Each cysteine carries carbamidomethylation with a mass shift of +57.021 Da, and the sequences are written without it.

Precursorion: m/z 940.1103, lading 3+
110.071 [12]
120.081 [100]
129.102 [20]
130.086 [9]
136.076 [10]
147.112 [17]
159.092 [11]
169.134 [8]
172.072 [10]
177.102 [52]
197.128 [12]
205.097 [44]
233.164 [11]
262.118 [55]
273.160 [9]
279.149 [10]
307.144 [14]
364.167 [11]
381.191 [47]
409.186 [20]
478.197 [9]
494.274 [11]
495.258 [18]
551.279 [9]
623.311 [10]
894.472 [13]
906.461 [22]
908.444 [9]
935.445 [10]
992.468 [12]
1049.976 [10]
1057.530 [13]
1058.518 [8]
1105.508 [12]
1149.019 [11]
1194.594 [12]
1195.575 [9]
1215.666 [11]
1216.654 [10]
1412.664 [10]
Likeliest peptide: GFGFIAQDNGGQDVFAHYSAIQGSGFK (confidence 0.90)
Formula: C128H180N34O39
Calculated mass: 2817.3147 Da
Cleavages seen: 10 of 26
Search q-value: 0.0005
Peak identities:
ion	m/z
H immonium	110.071
F immonium	120.081
y(1)-H2O	129.102
y(1)-NH3	130.086
Y immonium	136.076
y(1)	147.112
int(NG)	172.072
a(2)	177.102
b(2)	205.097
b(3)	262.118
a(4)	381.191
b(4)	409.186
y(5)	495.258
y(6)	623.311
y(9)	894.472
y(10)	1057.530
y(22)^2	1149.019
y(11)	1194.594

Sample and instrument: Digestion enzyme: trypsin. Instrument: Q Exactive, HCD.